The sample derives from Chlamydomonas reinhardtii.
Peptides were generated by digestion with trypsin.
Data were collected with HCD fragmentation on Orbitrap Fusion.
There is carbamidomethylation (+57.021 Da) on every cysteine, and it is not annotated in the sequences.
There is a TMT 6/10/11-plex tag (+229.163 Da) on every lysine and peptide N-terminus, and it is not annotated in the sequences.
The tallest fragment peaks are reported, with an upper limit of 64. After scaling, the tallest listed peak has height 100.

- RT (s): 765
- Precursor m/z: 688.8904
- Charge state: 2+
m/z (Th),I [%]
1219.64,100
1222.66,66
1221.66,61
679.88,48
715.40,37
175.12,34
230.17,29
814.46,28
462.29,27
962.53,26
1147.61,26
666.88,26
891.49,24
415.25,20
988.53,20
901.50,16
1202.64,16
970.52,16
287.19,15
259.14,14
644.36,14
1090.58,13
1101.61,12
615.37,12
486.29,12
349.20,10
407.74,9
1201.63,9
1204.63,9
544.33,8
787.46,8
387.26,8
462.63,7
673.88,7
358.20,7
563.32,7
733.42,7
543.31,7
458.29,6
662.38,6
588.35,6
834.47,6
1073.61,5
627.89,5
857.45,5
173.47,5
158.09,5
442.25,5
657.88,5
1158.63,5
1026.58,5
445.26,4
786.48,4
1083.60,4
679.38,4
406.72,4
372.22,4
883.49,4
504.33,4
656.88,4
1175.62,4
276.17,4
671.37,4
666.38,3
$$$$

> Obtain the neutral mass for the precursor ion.
Neutral mass = 2 × (m/z − 1.00728) = 1375.766 Da.

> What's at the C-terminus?
R (arginine).

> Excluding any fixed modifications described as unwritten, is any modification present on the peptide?
No.

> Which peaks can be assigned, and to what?
175.12: y1, 276.17: y2, 563.32: y5, 662.38: y6, 733.42: y7, 834.47: y8, 891.49: y9, 962.53: y10, 1090.58: y11, 287.19: b1, 415.25: b2, 486.29: b3, 543.31: b4, 644.36: b5, 715.40: b6, 814.46: b7, 901.50: b8, 988.53: b9, 1101.61: b10, 158.09: y1-NH3, 259.14: y2-NH3, 372.22: y3-NH3, 883.49: b8-H2O, 970.52: b9-H2O, 1083.60: b10-H2O, 387.26: a2, 458.29: a3, 679.88: prec-H2O 2+, 230.17: cleaved tag

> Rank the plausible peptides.
GQAGTAVSSLTR
Estimated probability: 0.99

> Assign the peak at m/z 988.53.
m/z 988.53 is assigned as b9, that is, the first 9 residues (GQAGTAVSS), charge 1+.